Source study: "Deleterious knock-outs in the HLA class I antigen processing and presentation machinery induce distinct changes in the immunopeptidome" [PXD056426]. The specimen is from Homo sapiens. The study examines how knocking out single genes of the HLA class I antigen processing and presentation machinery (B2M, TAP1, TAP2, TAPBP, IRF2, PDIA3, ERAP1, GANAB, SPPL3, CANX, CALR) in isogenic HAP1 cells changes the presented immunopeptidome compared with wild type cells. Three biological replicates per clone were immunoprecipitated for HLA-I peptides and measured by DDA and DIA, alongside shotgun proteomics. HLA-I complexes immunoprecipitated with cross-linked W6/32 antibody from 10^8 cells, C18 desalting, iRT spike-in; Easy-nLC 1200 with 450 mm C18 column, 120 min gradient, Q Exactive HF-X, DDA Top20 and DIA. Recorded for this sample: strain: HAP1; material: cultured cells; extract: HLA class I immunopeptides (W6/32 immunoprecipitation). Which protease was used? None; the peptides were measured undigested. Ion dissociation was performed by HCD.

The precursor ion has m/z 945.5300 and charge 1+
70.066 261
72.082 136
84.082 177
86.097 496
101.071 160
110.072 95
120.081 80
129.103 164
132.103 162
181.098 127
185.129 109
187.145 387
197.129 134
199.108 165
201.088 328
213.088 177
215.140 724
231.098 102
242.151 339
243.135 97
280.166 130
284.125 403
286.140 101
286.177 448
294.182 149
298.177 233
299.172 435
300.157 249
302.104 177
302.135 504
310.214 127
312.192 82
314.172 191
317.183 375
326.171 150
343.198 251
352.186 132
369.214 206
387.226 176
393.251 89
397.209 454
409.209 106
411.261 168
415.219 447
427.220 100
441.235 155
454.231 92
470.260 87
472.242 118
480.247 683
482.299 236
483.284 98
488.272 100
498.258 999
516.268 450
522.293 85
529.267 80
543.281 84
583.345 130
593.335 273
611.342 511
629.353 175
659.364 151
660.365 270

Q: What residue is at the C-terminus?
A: Leucine or isoleucine, written L/I.

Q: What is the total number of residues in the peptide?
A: Residues: 9.

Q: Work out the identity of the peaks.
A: immonium L/I 86.097, immonium Q 101.071, y_1 132.103, a_2 187.145, b_2 215.140, internal-AET-18 284.125, b_3 286.177, y_3-18 299.172, internal-AET 302.135, internal-LAE 314.172, y_3 317.183, internal-TIQ 343.198, a_4 387.226, b_4-18 397.209, b_4 415.219, internal-ETIQ 472.242, a_5 488.272, b_5-18 498.258, b_5 516.268, b_6-18 611.342, b_6 629.353, y_6 660.365

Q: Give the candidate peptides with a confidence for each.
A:
1. TLAETIQGL (high, 99%)

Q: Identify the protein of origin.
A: Importin-4 (IPO4, Q8TEX9), residues 881 to 889.

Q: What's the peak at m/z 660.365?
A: m/z 660.365 = y_6; the last 6 residues (ETIQGL), charge 1+.

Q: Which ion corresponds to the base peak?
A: What appears at m/z 498.258 is b_5-18, namely the first 5 residues (TLAET), charge 1+ after loss of water.

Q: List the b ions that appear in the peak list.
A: b2, b3, b4, b5 and b6.